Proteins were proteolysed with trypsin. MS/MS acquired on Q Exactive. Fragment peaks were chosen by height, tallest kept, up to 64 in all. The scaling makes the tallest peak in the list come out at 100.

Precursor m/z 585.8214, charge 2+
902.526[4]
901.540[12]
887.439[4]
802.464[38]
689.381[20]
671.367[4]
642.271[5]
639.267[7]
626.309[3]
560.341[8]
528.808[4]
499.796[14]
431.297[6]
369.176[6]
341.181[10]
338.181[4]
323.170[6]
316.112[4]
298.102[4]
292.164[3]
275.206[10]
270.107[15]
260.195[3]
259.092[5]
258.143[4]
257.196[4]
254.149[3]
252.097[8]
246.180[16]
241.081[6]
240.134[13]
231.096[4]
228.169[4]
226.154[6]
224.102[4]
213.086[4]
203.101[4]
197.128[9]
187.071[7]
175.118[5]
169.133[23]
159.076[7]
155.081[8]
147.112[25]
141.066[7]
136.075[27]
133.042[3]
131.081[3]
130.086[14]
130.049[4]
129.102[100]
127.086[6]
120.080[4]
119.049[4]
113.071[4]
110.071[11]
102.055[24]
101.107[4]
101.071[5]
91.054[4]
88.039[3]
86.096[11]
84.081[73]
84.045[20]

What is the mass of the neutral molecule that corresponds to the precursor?
With 1.00728 as the proton mass, (m/z − 1.00728) × 2 = 1169.628 Da.

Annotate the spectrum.
84.045 [imm(E-18)], 84.081 [imm(K-17)], 86.096 [imm(L/I)], 88.039 [a(1)], 101.107 [imm(K)], 102.055 [imm(E)], 129.102 [y(1)-18], 130.086 [y(1)-17], 147.112 [y(1)], 252.097 [b(3)-18], 254.149 [internal GPV], 257.196 [y(2)-18], 270.107 [b(3)], 275.206 [y(2)], 298.102 [internal EEG-18], 316.112 [internal EEG], 341.181 [a(4)], 369.176 [b(4)], 431.297 [y(4)], 499.796 [y(9)^2+], 560.341 [y(5)], 671.367 [y(6)-18], 689.381 [y(6)], 802.464 [y(7)], 901.540 [y(8)]

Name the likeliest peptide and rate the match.
1. DGPVLEEGVKK (almost certain)

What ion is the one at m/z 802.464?
At m/z 802.464 the ion is y(7), which denotes the last 7 residues (LEEGVKK), charge 1+.

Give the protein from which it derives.
Succinate dehydrogenase [ubiquinone] flavoprotein subunit, mitochondrial (MEDL_41764, A0A8S3TEG9), residues 531 to 541 (not unique: other genes encoding it, 1).